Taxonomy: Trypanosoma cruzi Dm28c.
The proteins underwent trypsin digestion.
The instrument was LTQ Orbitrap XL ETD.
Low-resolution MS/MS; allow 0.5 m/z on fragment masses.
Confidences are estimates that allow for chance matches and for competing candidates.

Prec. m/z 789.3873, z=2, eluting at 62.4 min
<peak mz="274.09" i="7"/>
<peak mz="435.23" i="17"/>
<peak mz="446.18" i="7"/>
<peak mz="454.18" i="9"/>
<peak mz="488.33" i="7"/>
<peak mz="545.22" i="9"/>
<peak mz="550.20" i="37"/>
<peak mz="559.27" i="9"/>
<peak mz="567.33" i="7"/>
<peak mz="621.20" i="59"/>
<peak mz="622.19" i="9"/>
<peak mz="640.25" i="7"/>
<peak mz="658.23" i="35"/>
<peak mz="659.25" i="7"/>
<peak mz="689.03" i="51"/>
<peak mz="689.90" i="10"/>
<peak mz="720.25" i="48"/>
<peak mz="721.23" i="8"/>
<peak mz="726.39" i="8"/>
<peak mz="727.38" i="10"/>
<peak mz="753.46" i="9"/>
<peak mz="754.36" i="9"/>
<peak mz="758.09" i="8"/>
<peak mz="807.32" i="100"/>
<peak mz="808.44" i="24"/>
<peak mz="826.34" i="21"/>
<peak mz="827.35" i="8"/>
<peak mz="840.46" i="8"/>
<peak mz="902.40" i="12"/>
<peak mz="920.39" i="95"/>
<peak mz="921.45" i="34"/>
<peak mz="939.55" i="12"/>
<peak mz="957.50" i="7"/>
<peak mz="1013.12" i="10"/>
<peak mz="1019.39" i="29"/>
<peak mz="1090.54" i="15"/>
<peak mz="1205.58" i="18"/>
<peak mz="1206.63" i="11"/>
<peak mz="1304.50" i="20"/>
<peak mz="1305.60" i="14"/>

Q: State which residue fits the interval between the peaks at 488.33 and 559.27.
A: Taking the difference yields 70.94, in agreement with alanine (A), residue mass 71.04.

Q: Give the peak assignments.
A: 435.23 [y(3) +MER] | 550.20 [y(4) +D] | 621.20 [y(5) +A] | 720.25 [y(6) +V] | 807.32 [y(7) +S] | 920.39 [y(8) +L] | 1019.39 [y(9) +V] | 1090.54 [y(10) +A] | 1205.58 [y(11) +D] | 1304.50 [y(12) +V] | 274.09 [b(2) +IC(cam)] | 488.33 [b(4) +VD] | 559.27 [b(5) +A] | 658.23 [b(6) +V] | 957.50 [b(9) +LSV] | 902.40 [y(8)-H2O] | 640.25 [b(6)-H2O] | 753.46 [b(7)-H2O] | 754.36 [b(7)-NH3] | 840.46 [b(8)-H2O] | 939.55 [b(9)-H2O] | 622.19 [y(5) isotope] | 659.25 [b(6) isotope] | 721.23 [y(6) isotope] | 808.44 [y(7) isotope] | 921.45 [y(8) isotope] | 1206.63 [y(11) isotope] | 1305.60 [y(12) isotope]

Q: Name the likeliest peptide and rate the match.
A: IC(cam)VDAVLSVADMER (0.99)

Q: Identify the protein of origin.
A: T-complex protein 1 subunit epsilon (TCDM_04420, V5DHJ5), residues 184 to 197.

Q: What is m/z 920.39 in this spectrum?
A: m/z 920.39 is y(8): the last 8 residues (LSVADMER), charge 1+.

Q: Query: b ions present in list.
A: b2, b4, b5, b6 and b9.

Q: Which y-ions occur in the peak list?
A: y3, y4, y5, y6, y7, y8, y9, y10, y11 and y12.